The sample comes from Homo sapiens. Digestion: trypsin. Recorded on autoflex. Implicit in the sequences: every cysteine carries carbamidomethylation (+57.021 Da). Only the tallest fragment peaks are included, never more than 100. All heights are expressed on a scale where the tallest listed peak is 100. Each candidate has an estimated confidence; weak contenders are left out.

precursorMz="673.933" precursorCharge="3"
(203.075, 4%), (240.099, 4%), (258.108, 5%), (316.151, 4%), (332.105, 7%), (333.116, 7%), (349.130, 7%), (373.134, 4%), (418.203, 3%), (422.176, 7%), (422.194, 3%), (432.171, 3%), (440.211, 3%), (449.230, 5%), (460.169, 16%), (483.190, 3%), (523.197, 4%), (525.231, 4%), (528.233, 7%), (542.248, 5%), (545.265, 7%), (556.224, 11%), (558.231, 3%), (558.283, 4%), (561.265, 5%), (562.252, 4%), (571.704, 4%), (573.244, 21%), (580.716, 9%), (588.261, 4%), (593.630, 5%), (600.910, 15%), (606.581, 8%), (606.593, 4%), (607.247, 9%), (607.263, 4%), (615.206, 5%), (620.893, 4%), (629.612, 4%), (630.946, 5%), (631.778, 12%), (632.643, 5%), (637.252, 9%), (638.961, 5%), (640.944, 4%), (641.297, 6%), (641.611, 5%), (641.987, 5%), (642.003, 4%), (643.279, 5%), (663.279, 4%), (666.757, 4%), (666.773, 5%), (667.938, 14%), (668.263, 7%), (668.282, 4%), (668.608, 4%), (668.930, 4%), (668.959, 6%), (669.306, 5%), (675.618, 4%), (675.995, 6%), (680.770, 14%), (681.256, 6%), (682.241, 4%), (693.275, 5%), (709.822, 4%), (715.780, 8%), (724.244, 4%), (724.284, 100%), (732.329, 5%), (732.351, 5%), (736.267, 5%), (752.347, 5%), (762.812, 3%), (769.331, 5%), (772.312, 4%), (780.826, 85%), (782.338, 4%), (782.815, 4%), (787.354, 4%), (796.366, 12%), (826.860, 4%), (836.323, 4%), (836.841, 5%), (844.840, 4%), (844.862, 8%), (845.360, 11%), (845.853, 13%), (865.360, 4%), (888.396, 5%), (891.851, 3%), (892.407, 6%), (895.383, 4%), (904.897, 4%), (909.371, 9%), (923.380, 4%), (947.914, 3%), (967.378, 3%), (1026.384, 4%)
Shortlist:
  SDEQLSSLDRDS[Phospho]GQCSR [95%]
Modified residues: phosphorylation on S12
Calculated monoisotopic mass: 2018.8001 Da
Share of listed intensity explained: 52%
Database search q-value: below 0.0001
Source protein: Rap guanine nucleotide exchange factor 1 (RAPGEF1, Q13905)
Taxon: Homo sapiens
Neutral mass: 2018.777 Da
Interpreted peaks:
| m/z | ion |
|---|---|
| 724.28 | y(12)(2+) |
| 780.83 | y(13)(2+) |
| 573.24 | b(5) |
| 460.17 | b(4) |
| 680.77 | y(11)(2+) |
| 667.94 | precursor-H2O(3+) |
| 631.78 | y(11)-H3PO4(2+) |
| 845.36 | y(14)(2+) M+1 |
| 556.22 | b(5)-NH3 |
| 909.37 | y(15)(2+) |
| 580.72 | y(9)(2+) |
| 637.25 | y(10)(2+) |
| 844.86 | y(14)(2+) |
| 715.78 | y(12)-NH3(2+) |
| 422.18 | y(3) |
| 332.11 | b(3) |
| 668.26 | precursor-NH3(3+) |
| 258.11 | internal-EQ |
| 772.31 | y(13)-NH3(2+) |
| 316.15 | internal-SLD |
| 523.20 | y(8)(2+) |
| 588.26 | y(10)-H3PO4(2+) |
| 571.70 | y(9)-H2O(2+) |
| 240.10 | internal-EQ-H2O |
| 607.26 | y(5) |
| 373.13 | internal-DEQ |
| 432.17 | a(4) |